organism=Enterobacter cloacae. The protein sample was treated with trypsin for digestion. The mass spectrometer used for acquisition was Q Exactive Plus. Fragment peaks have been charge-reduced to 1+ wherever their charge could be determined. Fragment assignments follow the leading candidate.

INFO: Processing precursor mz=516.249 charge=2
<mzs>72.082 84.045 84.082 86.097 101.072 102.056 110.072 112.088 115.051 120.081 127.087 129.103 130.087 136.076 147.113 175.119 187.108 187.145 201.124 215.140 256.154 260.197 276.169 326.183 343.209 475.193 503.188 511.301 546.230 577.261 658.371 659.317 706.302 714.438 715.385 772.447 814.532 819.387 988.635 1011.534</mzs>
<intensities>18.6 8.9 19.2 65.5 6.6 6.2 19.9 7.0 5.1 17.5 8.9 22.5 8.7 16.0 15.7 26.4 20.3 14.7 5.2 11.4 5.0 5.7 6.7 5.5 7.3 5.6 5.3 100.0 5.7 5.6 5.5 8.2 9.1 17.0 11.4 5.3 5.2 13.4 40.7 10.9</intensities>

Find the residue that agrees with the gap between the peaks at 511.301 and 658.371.
The spacing comes out at 147.070. That corresponds to phenylalanine (F), residue mass 147.068.

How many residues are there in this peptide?
11 residues long.

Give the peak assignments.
{"y1+": 175.119, "y3+": 343.209, "y5+": 511.301, "y5++": 256.154, "y6+": 658.371, "y7+": 715.385, "b2+": 115.051, "y3-NH3+": 326.183, "b6-H2O+": 503.188, "Imm-R-NH3": 112.088, "Imm-F": 120.081}

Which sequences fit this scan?
GGSDGFPAPAR
Reliability: secure

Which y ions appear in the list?
y1, y3, y5, y6 and y7.